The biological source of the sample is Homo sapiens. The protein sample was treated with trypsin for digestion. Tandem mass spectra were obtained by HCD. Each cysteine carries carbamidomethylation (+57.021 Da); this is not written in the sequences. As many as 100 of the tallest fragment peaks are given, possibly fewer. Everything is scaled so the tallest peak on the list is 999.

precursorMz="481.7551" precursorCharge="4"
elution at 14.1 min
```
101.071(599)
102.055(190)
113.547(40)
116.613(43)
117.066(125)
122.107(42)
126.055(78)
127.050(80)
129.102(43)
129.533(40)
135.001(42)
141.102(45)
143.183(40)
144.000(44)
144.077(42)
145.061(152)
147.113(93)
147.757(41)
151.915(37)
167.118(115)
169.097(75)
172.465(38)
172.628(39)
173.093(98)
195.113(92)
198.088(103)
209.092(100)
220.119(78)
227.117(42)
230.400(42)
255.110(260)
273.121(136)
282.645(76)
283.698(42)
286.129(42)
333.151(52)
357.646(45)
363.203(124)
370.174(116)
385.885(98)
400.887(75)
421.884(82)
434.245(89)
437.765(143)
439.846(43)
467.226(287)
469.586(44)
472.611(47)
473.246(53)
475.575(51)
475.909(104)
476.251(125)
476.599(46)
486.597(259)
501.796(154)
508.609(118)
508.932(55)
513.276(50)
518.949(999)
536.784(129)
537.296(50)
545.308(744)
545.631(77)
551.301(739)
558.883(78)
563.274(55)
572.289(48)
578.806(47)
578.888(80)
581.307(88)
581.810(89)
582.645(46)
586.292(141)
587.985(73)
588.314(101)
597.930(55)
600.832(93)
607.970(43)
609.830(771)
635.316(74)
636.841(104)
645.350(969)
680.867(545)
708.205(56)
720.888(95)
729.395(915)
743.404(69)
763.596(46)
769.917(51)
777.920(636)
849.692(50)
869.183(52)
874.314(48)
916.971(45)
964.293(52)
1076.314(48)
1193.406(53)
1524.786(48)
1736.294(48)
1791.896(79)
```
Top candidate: GSQPPPAAESQSSLRRQK
P(correct): 99%
Modified residues: none
Elemental formula: C79H134N28O28
Precursor mass error: -0.5 ppm
Protein: Band 4.1-like protein 2 (EPB41L2, O43491)
Taxon: Homo sapiens
Measured neutral mass: 1922.991 Da
Annotation:
- imm(Q), 101.07
- imm(E), 102.06
- a2+, 117.07
- b2-H2O+, 127.05
- y1-H2O+, 129.10
- int PA-CO, 141.10
- b2+, 145.06
- y1+, 147.11
- int PP-CO, 167.12
- int PA, 169.10
- int PP, 195.11
- b3-H2O+, 255.11
- b3+, 273.12
- int PPPA, 363.20
- b4+, 370.17
- y7++, 437.77
- b5+, 467.23
- y13+++, 486.60
- y8++, 501.80
- y14+++, 518.95
- y9++, 545.31
- y15+++, 551.30
- y10-H2O++, 600.83
- y10++, 609.83
- b7+, 635.32
- y11-NH3++, 636.84
- y11++, 645.35
- y12++, 680.87
- y13-NH3++, 720.89
- y13++, 729.40
- y14++, 777.92